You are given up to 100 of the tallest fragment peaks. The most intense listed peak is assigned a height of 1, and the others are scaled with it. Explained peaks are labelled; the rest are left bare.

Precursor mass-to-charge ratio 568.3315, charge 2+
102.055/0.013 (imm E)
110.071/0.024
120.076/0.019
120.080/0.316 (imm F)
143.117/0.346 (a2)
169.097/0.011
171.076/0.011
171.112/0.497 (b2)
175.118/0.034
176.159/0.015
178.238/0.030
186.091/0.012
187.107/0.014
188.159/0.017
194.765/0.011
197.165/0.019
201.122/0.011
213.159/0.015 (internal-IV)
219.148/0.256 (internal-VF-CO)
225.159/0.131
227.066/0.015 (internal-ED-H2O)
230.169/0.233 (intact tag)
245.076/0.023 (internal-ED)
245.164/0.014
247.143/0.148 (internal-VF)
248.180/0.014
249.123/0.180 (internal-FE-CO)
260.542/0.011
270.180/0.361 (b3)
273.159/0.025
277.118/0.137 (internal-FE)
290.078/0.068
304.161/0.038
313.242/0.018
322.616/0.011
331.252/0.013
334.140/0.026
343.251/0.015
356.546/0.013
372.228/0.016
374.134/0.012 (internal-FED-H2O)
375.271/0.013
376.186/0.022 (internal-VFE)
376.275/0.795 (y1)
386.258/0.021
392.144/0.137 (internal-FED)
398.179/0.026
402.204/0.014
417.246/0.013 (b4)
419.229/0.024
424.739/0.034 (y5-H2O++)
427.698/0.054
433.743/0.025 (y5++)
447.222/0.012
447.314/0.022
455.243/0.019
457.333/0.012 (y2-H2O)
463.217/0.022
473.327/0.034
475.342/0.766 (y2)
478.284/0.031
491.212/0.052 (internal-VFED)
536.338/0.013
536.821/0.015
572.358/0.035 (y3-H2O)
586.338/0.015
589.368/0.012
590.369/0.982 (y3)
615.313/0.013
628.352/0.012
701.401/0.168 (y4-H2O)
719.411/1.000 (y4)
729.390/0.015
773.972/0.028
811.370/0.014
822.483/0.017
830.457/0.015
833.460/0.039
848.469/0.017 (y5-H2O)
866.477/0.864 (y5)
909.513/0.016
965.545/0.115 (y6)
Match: GIVFEDVK[+229.1629]
Certainty: 0.99
Modified residues: a TMT 6/10/11-plex tag on K8
Molecular formula: C50[13C]4H87N10[15N]O15
Monoisotopic mass: 1134.6488 Da
Share of listed intensity explained: 87%
Cleavages seen: 6 of 7
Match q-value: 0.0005
From protein: Medium-chain specific acyl-CoA dehydrogenase, mitochondrial (ALDH1A3, A0ABI7Y1A1)
Taxon: Felis catus
Precursor neutral mass: 1134.648 Da

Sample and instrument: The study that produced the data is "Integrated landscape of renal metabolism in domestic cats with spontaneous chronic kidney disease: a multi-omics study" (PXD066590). The specimen is from Felis catus. Conditions of this sample: material: kidney cortex. Enzymatic digestion was performed using trypsin. Mass spectrometer: Orbitrap Fusion Lumos.